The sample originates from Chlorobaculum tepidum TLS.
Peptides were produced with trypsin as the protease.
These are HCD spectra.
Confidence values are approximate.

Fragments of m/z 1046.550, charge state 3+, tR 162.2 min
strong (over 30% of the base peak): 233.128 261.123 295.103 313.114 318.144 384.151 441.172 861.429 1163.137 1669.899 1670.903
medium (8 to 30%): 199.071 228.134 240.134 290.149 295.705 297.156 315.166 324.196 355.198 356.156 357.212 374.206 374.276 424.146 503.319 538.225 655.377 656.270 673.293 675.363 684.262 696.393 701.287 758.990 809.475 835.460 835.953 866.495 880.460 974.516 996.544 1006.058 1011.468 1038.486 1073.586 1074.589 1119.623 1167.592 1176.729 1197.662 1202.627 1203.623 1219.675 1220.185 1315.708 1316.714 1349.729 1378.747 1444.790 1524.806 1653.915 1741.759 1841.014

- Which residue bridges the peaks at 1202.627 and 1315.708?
  The peaks are 113.081 apart, matching leucine or isoleucine (L/I) with residue mass 113.084.

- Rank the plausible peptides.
  1. (pyro)-QSNAGPYISGAVGLGLPEKLEVLGEGDEKVK [0.99]

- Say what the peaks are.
  374.276 [y3]; 503.319 [y4]; 675.363 [y6]; 861.429 [y8]; 974.516 [y9]; 1073.586 [y10]; 1202.627 [y11]; 1315.708 [y12]; 1669.899 [y15]; 835.460 [y15++]; 199.071 [b2]; 313.114 [b3]; 384.151 [b4]; 441.172 [b5]; 538.225 [b6]; 701.287 [b7]; 996.544 [y19-H2O++]; 295.103 [b3-H2O]; 424.146 [b5-NH3]; 684.262 [b7-NH3]; 356.156 [a4]; 673.293 [a7]; 228.134 [int(GAV)]; 233.128 [int(PY-CO)]; 261.123 [int(PY)]; 315.166 [int(SGAV)]; 318.144 [int(GPY)]; 355.198 [int(PEK)]; 357.212 [int(EKV)]; 374.206 [int(PYI)]; 696.393 [int(PEKLEV)]; 1074.589 [y10 isotope]; 1316.714 [y12 isotope]; 1670.903 [y15 isotope]